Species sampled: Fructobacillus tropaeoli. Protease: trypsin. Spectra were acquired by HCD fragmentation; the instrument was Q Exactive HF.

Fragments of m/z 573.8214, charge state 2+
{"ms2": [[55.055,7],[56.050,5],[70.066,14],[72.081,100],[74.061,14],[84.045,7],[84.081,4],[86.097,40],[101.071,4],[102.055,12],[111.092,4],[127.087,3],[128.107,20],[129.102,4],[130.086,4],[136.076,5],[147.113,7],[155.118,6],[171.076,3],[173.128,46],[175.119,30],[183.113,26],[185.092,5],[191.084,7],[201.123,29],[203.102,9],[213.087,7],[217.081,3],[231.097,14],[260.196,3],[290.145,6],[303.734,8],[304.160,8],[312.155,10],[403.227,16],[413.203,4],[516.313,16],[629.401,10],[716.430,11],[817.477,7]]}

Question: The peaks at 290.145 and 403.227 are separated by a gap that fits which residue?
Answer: The residue mass of leucine or isoleucine (L/I) is 113.084, which matches the gap of 113.082.

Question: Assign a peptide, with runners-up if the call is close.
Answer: VTETSLLLDR
Est. probability: 0.99

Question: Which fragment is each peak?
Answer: 175.119 [y1+]; 290.145 [y2+]; 403.227 [y3+]; 516.313 [y4+]; 629.401 [y5+]; 716.430 [y6+]; 817.477 [y7+]; 201.123 [b2+]; 183.113 [b2-H2O+]; 312.155 [b3-H2O+]; 413.203 [b4-H2O+]; 173.128 [a2+]; 203.102 [int TE-CO]; 213.087 [int TE-H2O]; 231.097 [int TE]; 72.081 [Imm-V]; 74.061 [Imm-T]; 84.045 [Imm-E-H2O]; 86.097 [Imm-L/I]; 102.055 [Imm-E]

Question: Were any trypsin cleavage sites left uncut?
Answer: None.

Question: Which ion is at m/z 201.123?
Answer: Identity of m/z 201.123: b2+ - the first 2 residues (VT), charge 1+.